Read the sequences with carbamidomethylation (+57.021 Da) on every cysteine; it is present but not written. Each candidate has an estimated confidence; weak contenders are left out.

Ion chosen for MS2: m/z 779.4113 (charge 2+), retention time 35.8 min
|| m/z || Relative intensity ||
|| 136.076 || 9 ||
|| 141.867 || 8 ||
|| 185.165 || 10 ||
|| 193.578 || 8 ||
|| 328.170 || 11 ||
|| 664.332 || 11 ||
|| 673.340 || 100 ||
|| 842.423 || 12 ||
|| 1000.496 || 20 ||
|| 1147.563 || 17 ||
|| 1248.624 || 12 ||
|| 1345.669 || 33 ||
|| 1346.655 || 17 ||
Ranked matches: {"VLPTFSAYSSSALSK": "90%"}
Modified residues: none
Intensity explained: 84%
Bond coverage: 5 of 14
Organism: Ferrimicrobium acidiphilum
Precursor neutral mass: 1556.808 Da
Peptide ends: one end was not made by the enzyme
Residues whose order the peaks leave open: V1-L2, S6-A7, Y8-K15
Matched peaks: immonium Y at 136.076; a(2) at 185.165; y(13)-H2O 2+ at 664.332; y(13) 2+ at 673.340; y(8) at 842.423; y(10) at 1000.496; y(11) at 1147.563; y(12) at 1248.624; y(13) at 1345.669

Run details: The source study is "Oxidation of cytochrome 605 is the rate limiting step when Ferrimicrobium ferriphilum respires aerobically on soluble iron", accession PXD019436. The sample originates from Ferrimicrobium acidiphilum DSM 19497. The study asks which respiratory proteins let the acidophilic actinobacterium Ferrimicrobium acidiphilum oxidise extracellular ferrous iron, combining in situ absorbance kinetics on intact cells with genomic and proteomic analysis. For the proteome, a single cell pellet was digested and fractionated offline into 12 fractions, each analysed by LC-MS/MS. Sample details: strain: DSM 19497; material: cells. Enzyme used for proteolysis: trypsin. Mass spectrometer: Orbitrap Fusion. Fragmentation method: HCD.